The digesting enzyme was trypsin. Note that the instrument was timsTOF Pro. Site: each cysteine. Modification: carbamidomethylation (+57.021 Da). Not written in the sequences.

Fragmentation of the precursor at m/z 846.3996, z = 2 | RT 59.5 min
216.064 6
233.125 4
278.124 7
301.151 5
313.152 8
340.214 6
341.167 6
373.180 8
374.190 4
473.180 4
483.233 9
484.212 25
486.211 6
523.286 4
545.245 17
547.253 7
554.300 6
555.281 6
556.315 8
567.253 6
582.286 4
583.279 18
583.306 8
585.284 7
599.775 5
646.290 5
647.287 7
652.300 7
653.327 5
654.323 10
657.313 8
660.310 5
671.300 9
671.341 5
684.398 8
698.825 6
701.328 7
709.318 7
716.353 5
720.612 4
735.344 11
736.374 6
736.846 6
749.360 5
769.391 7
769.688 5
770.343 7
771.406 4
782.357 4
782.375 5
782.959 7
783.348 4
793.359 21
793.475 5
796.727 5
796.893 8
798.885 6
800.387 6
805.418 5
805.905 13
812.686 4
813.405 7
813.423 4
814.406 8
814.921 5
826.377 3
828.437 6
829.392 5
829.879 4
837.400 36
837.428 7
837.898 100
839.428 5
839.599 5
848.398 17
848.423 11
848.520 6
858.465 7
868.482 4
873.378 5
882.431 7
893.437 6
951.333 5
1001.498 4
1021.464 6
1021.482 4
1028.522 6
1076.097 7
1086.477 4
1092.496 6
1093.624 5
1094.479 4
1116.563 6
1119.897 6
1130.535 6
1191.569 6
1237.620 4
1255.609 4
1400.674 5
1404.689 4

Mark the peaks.
373.18 b3, 483.23 b4-H2O, 484.21 b4-NH3, 545.25 y5, 582.29 b5-H2O, 583.28 b5-NH3, 646.29 y6, 653.33 b6-H2O, 654.32 b6-NH3, 660.31 y12²⁺, 671.34 b6, 782.38 y14²⁺, 783.35 b7-NH3, 793.36 y7, 800.39 b7, 814.41 precursor-CH4SO²⁺, 837.40 precursor-H2O²⁺, 837.90 precursor-NH3²⁺, 882.43 b8-NH3, 1021.48 y9, 1028.52 b9-H2O, 1092.50 y10, 1130.54 b10-NH3, 1191.57 y11

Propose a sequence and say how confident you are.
{"QPFQVAEVFTGHM[Oxidation]GK": "98%"}

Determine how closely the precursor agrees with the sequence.
Calculated m/z 846.4141 implies an error of -17.2 ppm.

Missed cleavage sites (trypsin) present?
No.